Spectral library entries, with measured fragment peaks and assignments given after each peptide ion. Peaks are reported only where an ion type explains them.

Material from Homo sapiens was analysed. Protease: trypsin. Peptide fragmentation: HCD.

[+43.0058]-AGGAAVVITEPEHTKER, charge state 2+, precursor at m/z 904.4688
172.071 5 b2
175.118 6 y1
186.087 4 int. GGA
229.092 34 b3
257.124 10 int. GGAA
270.180 3 int. AVV
300.129 86 b4
371.166 100 b5
470.234 46 b6
533.302 5 y4
563.776 4 y9^2+
569.303 11 b7
620.318 6 y10^2+
669.852 6 y11^2+
670.359 12 y5
879.430 3 y7-17
896.456 53 y7
1025.498 15 y8
1126.546 41 y9
1221.624 3 y10-18
1222.610 3 y10-17
1239.629 48 y10
1320.686 3 y11-18
1321.678 4 y11-17
1338.697 54 y11
1437.766 19 y12
1508.803 9 y13
P(correct): 99%

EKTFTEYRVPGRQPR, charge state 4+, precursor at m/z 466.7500
120.080 3 immonium F
221.127 10 int. TF-28
240.133 18 b2-18
249.122 3 int. TF
341.180 3 b3-18
355.704 2 y6^2+
376.883 27 y9^3+
419.895 3 y10^3+
453.579 17 y11^3+
462.246 29 parent-18^4+
462.497 42 parent-17^4+
502.602 29 y12^3+
502.936 33 y12^3+ M+1
536.285 90 y13^3+
536.619 100 y13^3+ M+1
556.307 7 y9-17^2+
578.983 2 y14^3+
579.317 3 y14^3+ M+1
620.829 6 y10-17^2+
671.352 12 y11-17^2+
679.865 6 y11^2+
744.883 2 y12-17^2+
753.400 2 y12^2+
753.902 2 y12^2+ M+1
P(correct): 99%

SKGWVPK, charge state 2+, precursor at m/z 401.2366
129.103 100 y1-18
130.087 6 y1-17
147.114 13 y1
198.125 5 b2-18
199.109 4 b2-17
216.115 2 int. GW-28
216.135 14 b2
226.156 16 y2-18
227.140 2 y2-17
244.111 15 int. GW
244.167 100 y2
255.147 2 b3-18
273.158 2 b3
343.178 5 int. GWV
343.236 8 y3
349.208 7 y6-17^2+
357.720 11 y6^2+
392.231 2 parent-18^2+
392.726 2 parent-17^2+
431.241 2 a4
459.239 3 b4
471.273 4 int. KGWV
529.314 2 y4
530.312 8 a5
540.295 2 b5-18
558.307 14 b5
586.338 59 y5
655.359 2 b6
P(correct): 99%